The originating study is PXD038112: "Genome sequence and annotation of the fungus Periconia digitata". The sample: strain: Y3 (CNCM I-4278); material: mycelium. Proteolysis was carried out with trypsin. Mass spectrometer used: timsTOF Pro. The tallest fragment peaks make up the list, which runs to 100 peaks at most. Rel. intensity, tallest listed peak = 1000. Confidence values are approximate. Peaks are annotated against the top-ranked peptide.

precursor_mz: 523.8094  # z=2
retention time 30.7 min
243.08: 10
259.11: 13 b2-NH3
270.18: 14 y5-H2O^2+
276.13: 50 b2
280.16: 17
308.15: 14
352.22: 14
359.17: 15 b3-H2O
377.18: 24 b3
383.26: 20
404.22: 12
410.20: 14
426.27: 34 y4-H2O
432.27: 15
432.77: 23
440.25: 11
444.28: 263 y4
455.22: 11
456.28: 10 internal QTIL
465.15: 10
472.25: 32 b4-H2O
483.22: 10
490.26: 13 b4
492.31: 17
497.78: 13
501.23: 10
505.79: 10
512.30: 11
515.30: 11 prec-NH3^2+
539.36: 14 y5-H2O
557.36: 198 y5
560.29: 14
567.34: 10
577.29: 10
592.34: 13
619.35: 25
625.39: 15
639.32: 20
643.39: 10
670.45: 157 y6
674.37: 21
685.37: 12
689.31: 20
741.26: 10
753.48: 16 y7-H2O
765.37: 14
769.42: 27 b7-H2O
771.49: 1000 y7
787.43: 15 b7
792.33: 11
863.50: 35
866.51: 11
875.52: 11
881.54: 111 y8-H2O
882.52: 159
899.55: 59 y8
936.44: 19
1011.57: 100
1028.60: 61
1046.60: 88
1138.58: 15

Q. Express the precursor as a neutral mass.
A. With 1.00728 as the proton mass, (m/z − 1.00728) × 2 = 1045.604 Da.

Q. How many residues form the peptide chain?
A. 9 amino acid residues.

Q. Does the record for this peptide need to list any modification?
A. Nope.

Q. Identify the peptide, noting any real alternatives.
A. FQTILPSIK
Confidence: very strong
Lower-ranked matches: -